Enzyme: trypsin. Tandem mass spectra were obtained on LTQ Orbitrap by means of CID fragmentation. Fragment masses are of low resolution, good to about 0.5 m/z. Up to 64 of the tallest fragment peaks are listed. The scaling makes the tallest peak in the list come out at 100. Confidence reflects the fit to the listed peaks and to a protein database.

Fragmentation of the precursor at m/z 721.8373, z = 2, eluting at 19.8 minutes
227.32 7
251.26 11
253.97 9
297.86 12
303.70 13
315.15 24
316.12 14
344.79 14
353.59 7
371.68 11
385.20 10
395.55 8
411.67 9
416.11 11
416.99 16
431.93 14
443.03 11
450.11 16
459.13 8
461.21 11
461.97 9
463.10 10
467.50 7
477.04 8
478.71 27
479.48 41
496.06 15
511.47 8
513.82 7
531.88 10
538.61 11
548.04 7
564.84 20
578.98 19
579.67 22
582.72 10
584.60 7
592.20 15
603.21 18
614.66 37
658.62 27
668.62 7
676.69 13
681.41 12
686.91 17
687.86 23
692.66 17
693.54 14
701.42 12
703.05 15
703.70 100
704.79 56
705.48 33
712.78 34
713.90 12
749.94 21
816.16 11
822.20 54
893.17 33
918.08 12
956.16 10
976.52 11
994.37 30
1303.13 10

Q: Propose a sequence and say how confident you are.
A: ITFSTAENEM(ox)QR, probability 99%

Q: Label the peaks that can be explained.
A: 411.67: y6++, 450.11: y3, 578.98: y4, 603.21: b6-H2O, 614.66: y10++, 712.78: prec-H2O++, 822.20: y6, 893.17: y7, 994.37: y8

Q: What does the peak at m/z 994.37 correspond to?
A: At m/z 994.37 the ion is y8, which denotes the last 8 residues (TAENEMQR), charge 1+.

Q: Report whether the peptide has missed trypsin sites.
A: It has none.